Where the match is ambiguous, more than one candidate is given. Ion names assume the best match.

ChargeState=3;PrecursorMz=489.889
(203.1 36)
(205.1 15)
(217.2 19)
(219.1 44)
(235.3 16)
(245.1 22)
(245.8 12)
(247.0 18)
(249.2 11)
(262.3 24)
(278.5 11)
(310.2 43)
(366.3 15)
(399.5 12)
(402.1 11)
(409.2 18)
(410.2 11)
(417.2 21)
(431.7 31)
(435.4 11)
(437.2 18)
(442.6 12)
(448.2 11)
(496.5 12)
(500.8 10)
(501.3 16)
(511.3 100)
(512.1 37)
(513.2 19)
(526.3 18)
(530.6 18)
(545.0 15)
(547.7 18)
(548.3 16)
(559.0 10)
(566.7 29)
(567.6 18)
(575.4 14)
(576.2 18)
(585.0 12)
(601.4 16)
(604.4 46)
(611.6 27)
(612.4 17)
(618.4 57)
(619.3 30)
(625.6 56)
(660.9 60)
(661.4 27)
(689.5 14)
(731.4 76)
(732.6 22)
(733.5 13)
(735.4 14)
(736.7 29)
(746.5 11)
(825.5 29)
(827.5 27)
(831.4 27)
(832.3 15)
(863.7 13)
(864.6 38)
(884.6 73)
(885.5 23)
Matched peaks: b2 (219.1); y2 (310.2); y3 (496.5); y8²⁺ (511.3); y4 (611.6); y10²⁺ (625.6); y11²⁺ (660.9); y6 (827.5); y7 (884.6); y7 13C (885.5)
Proposed peptides:
1. FAVEHGSEDWYK, 0.99
Matched intensity: 29%; Backbone bonds with an ion: 8 of 11; Measured neutral mass: 1466.645 Da; Order not fixed by the main ion series: V3-E4, S7-E8, Y11-K12

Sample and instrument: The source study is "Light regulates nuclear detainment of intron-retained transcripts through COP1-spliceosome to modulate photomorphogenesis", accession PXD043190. Origin (species): Arabidopsis thaliana. Sample details: genotype: DCS4 overexpression (Flag tag); treatment: immunoprecipitation bait DCS4 (Flag tag). Proteins were subjected to digestion with trypsin. Fragmentation by HCD; spectra measured on Orbitrap Fusion. Expect fragment mass errors of up to 0.5 m/z.